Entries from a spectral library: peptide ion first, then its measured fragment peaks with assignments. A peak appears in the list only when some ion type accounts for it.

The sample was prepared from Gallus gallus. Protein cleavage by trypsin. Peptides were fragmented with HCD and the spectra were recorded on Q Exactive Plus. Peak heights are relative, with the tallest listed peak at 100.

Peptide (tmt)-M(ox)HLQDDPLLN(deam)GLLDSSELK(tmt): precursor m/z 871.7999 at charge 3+
183.149 13 PL-CO internal
211.143 10 PL internal
230.169 12 intact tag
286.138 9 LN(deam)G internal
324.227 3 PLL internal
353.218 2 y4++
359.117 3 QDD internal
376.274 29 y1
377.204 3 b1
378.205 10 b4++
399.222 3 LLN(deam)G internal
435.719 7 b5++
439.254 3 DPLL internal
450.263 5 b2-CH4SO
484.227 10 b6-H2O++
486.263 3 a2
489.358 22 y2
493.232 100 b6++
514.262 13 b2
541.758 65 b7++
563.349 6 b3-CH4SO
589.292 3 b8-H2O++
598.300 31 b8++
618.399 11 y3
627.345 10 b3
654.843 7 b9++
691.408 3 b4-CH4SO
705.431 14 y4
740.865 6 b11++
755.404 4 b4
792.462 32 y5
806.432 6 b5-CH4SO
889.479 2 y6-H2O
907.489 35 y6
921.458 23 b6-CH4SO
985.456 28 b6
1020.572 24 y7
1131.595 5 b8-CH4SO
1133.655 6 y8
1190.679 10 y9
1195.591 5 b8
1244.683 2 b9-CH4SO
1287.686 3 y10-H2O
1305.704 24 y10
1308.681 3 b9
1418.788 7 y11
Probability correct: 99%

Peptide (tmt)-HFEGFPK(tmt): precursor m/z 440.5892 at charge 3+
102.055 5 E immonium
110.071 7 H immonium
120.081 100 F immonium
159.076 6 EG-CO internal
169.061 1 EG-H2O internal
184.118 4 b1++
187.071 3 EG internal
230.170 28 intact tag
237.167 23 y2++
257.651 4 b2++
277.117 1 FE internal
322.173 9 b3++
334.139 2 FEG internal
339.233 8 a1
341.679 1 b4-H2O++
350.684 16 b4++
367.228 44 b1
376.275 36 y1
473.328 59 y2
486.299 3 a2
514.296 9 b2
615.343 2 a3
643.339 11 b3
672.364 1 a4
677.415 3 y4
700.360 18 b4
Probability correct: 95%

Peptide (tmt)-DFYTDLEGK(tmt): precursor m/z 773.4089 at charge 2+
136.075 5 Y immonium
230.170 100 intact tag
345.195 40 b1
376.274 31 y1
433.296 32 y2
464.267 10 a2
492.265 16 b2
544.329 11 y3-H2O
562.339 12 y3
627.331 6 a3
655.325 11 b3
675.423 24 y4
756.382 4 b4
790.447 8 y5
871.402 35 b5
874.482 10 y6-NH3
891.491 10 y6
984.486 7 b6
1054.555 8 y7
1113.523 12 b7
1201.622 9 y8
Probability correct: 90%

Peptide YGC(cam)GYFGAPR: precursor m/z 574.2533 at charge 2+
112.087 3 R-NH3 immonium
120.081 10 F immonium
133.043 30 C(cam) immonium
136.076 100 Y immonium
158.092 2 y1-NH3
175.119 13 y1
177.102 3 FG-CO internal
190.065 4 GC(cam)-CO internal
193.097 11 a2
205.097 4 FG internal
218.059 15 GC(cam) internal
221.092 11 b2
255.145 30 y2-NH3
272.171 15 y2
275.081 4 GC(cam)G internal
311.137 2 YF internal
326.183 2 y3-NH3
343.209 2 y3
353.126 3 a3
381.122 14 b3
400.229 31 y4
455.695 3 y8-NH3++
547.298 38 y5
710.358 16 y6
767.381 45 y7
927.412 16 y8
984.432 35 y9
Probability correct: 99%